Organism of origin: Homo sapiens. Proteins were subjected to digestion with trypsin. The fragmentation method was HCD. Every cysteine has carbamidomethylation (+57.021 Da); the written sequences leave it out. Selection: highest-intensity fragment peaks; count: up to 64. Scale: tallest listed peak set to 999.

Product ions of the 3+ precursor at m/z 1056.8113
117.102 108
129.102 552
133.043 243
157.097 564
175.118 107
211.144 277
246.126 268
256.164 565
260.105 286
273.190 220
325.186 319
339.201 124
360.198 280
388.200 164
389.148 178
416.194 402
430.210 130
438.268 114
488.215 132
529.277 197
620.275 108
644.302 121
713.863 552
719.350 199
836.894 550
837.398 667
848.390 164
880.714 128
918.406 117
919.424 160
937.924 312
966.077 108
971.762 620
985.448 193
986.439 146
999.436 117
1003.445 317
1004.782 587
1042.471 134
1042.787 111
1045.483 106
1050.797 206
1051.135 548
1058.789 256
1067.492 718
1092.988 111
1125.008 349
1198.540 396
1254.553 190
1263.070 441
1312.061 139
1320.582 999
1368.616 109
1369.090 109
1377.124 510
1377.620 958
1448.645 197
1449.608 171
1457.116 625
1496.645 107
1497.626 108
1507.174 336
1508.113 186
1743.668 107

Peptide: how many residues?
Length: 27 residues.

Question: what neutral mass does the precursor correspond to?
3167.412 Da, obtained as 3 × (m/z − 1.00728).

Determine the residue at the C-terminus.
R (arginine).

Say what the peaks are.
175.118 is y1, 360.198 is y3, 620.275 is y5, 719.350 is y6, 848.390 is y7, 985.448 is y8, 713.863 is y12²⁺, 836.894 is y14²⁺, 937.924 is y16²⁺, 1003.445 is y17²⁺, 1067.492 is y18²⁺, 1125.008 is y19²⁺, 1198.540 is y20²⁺, 1263.070 is y21²⁺, 1320.582 is y22²⁺, 1377.124 is y23²⁺, 971.762 is y24³⁺, 1004.782 is y25³⁺, 157.097 is b2, 256.164 is b3, 416.194 is b4, 529.277 is b5, 644.302 is b6, 1496.645 is b13, 1254.553 is y21-NH3²⁺, 1312.061 is y22-NH3²⁺, 1368.616 is y23-NH3²⁺, 129.102 is a2, 388.200 is a4, 1050.797 is parent-H2O³⁺, 1051.135 is parent-NH3³⁺, 260.105 is internal VC, 389.148 is internal CID, 488.215 is internal VCID, 133.043 is imm. C(cam), 837.398 is y14²⁺ M+1, 1377.620 is y23²⁺ M+1

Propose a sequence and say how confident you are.
GVVCIDEFDKMSDMDRTAIHEVMEQGR
Match probability: 99%
Lower-ranked matches: nothing close